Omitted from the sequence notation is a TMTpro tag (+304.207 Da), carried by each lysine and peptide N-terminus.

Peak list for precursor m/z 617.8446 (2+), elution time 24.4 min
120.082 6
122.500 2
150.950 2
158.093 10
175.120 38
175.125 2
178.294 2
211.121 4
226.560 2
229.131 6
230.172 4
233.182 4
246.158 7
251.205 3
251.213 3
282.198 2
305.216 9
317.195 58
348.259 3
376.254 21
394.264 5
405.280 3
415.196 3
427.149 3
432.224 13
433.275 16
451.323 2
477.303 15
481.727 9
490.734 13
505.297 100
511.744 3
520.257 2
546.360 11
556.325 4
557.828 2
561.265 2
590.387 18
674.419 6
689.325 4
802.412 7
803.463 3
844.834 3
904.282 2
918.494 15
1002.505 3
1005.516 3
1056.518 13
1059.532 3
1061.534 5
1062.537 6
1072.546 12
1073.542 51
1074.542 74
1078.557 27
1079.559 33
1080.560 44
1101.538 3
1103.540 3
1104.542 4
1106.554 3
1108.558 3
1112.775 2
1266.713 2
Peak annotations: y1 +R 175.120, y2 +A 246.158, y3 +A 317.195, y4 +D 432.224, y5 +E 561.265, y6 +Q 689.325, y7 +L 802.412, b1 +Q 433.275, b2 +L 546.360, b3 +Q 674.419, b4 +E 803.463, b5 +D 918.494, y1-NH3 158.093, y2-NH3 229.131, y4-NH3 415.196, a1 405.280, whole tag 305.216
Peptide candidates: {"QLQEDAAR": 0.99}
Modified residues: only the fixed ones
Elemental formula: C45[13C]7H88N14[15N]2O18
Monoisotopic mass: 1233.6638 Da
Cleavages seen: 7 of 7
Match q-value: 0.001
Protein match: Spectrin beta chain, non-erythrocytic 1 (Sptbn1, Q62261)
Taxon: Mus musculus
Order not shown by the fragments: none

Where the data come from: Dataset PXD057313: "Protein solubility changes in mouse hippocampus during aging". The sample analysed here came from Mus musculus. Sample conditions: run type: fraction series; material: hippocampus; fraction: 20. For digestion, trypsin was used. Instrument: Orbitrap Exploris 480 (fragmentation by HCD).